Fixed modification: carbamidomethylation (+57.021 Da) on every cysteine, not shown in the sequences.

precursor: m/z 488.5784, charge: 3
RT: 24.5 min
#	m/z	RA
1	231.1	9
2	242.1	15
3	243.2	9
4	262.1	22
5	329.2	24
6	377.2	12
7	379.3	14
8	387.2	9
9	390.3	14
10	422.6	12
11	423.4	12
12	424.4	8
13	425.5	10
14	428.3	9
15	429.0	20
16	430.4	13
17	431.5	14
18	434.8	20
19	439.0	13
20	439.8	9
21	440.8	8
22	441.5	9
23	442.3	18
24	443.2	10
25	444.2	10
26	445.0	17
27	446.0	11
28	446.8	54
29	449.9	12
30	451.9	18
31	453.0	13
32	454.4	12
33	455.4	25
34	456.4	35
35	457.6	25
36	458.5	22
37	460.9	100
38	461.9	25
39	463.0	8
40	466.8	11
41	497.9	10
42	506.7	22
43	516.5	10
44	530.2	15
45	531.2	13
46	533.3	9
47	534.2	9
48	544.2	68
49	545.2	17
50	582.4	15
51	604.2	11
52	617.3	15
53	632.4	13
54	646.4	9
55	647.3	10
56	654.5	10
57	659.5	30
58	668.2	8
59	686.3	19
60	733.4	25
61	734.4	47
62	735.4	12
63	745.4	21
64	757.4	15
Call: GRSQDYPDRLEK, probability 98%
Elemental formula: C61H98N20O22; Cleavages seen: 4 of 11; Source protein: Regulating synaptic membrane exocytosis protein 1 (Rims1, Q99NE5)
Annotated peaks:
y6++ 379.3
y7++ 460.9
b5 544.2
y9++ 582.4
b11++ 659.5
y6 757.4

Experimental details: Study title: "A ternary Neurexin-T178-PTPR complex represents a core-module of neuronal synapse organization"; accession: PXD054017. Organisms in this study: Mus musculus and Rattus norvegicus. Sample conditions: material: brain membrane fraction; treatment: affinity purification with anti-NRX1A; method: Orbitrap Elite, CID top10. Protease used: trypsin. The method of fragmentation was CID. Fragment m/z values are accurate only to about 0.5.